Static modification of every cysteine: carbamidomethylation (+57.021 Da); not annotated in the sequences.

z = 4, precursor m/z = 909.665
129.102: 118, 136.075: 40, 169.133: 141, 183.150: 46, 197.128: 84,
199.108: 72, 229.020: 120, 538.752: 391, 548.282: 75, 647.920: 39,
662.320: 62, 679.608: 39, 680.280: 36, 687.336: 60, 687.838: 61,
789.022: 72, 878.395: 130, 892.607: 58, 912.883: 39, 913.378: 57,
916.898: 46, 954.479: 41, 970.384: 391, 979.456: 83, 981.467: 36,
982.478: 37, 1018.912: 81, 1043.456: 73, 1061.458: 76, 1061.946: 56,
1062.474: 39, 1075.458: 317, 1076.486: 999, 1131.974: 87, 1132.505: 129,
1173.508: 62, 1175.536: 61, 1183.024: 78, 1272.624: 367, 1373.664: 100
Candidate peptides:
1. KAAADLM[Oxidation]TYCDAHACEDPLITPVPTSENPFRE (confidence 90%)
Formula: C155H239N41O54S3; Theoretical neutral mass: 3634.6378 Da; Matched intensity: 79%; Backbone bonds with an ion: 13 of 31; Protein: Guanine nucleotide-binding protein G(I)/G(S)/G(O) subunit gamma-3 (GNG3, P63215); Position in protein: 36-67; Organism: Homo sapiens; Order taken from the database: K1-Y9, C10-E16, P22-V23, S26-E27, F30-E32
Interpreted peaks:
  548.282 y4
  662.320 y5
  878.395 y7
  979.456 y8
  1076.486 y9
  538.752 y9++
  1272.624 y11
  1373.664 y12
  687.336 y12++
  981.467 b9
  912.883 b16++
  970.384 b17++
  1018.912 b18++
  679.608 b18+++
  1075.458 b19++
  1131.974 b20++
  1062.474 b29+++
  1173.508 b21-H2O++
  169.133 int(PV-CO)
  197.128 int(PV)
  199.108 int(TP)
  136.075 Y immonium
  687.838 y12++ iso1
  913.378 b16++ iso1
  982.478 b9 iso1

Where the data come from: The sample material stems from Homo sapiens. Sarkosyl-insoluble pellets from frontal cortex of Alzheimer's disease brains were analysed by quantitative proteomics to measure amyloid-beta and tau peptides and their modifications. All runs are from AD brains; there is no control group. Sample details: material: frontal cortex; clinical group: Alzheimer's disease. Digest: Lys-N. Instrument: Orbitrap Eclipse, HCD.